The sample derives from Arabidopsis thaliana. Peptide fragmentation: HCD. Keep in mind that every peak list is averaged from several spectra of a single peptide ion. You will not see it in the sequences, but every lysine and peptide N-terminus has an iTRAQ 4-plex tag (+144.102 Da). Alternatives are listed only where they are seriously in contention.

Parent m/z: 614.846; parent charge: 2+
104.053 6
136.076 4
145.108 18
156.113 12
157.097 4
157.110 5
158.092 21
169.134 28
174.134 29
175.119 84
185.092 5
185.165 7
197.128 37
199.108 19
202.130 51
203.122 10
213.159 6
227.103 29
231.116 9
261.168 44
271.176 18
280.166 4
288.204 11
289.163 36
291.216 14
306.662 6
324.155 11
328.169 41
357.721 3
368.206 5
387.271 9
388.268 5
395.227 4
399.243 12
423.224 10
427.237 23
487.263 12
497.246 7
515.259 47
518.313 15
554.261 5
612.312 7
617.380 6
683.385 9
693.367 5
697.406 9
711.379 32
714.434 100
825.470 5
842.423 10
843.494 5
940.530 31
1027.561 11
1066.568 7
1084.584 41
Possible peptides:
  GSPEPVMVLR [99%]
Explained intensity: 89%; Source protein: Photosystem I chlorophyll a/b-binding protein 6, chloroplastic (LHCA6, Q8LCQ4); Protein positions: 210-219; Residues whose order the peaks leave open: P3-E4
Identified fragments: 175.119 y1 +R, 288.204 y2 +L, 387.271 y3 +V, 518.313 y4 +M, 617.380 y5 +V, 714.434 y6 +P, 357.721 y6^2, 940.530 y8 +PE, 1027.561 y9 +S, 202.130 b1 +G, 289.163 b2 +S, 515.259 b4 +PE, 612.312 b5 +P, 711.379 b6 +V, 842.423 b7 +M, 157.110 y1-18, 158.092 y1-17, 271.176 y2-17, 697.406 y6-17, 825.470 y7-18, 368.206 b3-18, 497.246 b4-18, 693.367 b6-18, 174.134 a1, 261.168 a2, 487.263 a4, 683.385 a6, 157.097 int. SP-28, 169.134 int. PV-28, 185.092 int. SP, 185.165 int. VL-28, 197.128 int. PV, 199.108 int. PE-28, 203.122 int. VM-28, 213.159 int. VL, 227.103 int. PE, 231.116 int. VM, 324.155 int. PEP, 328.169 int. PVM, 423.224 int. PEPV, 427.237 int. PVMV, 554.261 int. PEPVM, 104.053 immonium M, 145.108 intact tag, 388.268 y3 13C